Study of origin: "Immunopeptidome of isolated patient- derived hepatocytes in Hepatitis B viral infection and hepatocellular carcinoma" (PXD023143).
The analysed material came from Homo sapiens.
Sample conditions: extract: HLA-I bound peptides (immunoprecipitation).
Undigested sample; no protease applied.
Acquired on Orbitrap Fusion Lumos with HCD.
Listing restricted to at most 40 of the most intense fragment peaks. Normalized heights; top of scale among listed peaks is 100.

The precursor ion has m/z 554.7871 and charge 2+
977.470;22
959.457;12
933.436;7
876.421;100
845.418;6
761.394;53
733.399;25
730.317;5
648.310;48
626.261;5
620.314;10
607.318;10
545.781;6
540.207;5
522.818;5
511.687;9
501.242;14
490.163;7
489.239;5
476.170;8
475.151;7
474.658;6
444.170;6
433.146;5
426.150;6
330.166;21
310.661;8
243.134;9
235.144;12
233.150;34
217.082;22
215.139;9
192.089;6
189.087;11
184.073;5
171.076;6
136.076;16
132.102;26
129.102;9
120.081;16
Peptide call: TRDQFLDTL (98%)
Modified residues: none | Monoisotopic mass: 1107.5560 Da | Share of listed intensity explained: 72% | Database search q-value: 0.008 | Precursor neutral mass: 1107.560 Da
Annotation: 120.08: imm F, 132.10: y1, 189.09: internal DT-CO, 215.14: y2-H2O, 217.08: internal DT, 233.15: y2, 330.17: y3-H2O, 489.24: b8++, 501.24: b4, 545.78: p-H2O++, 620.31: a5, 648.31: b5, 733.40: a6, 761.39: b6, 876.42: b7, 959.46: b8-H2O, 977.47: b8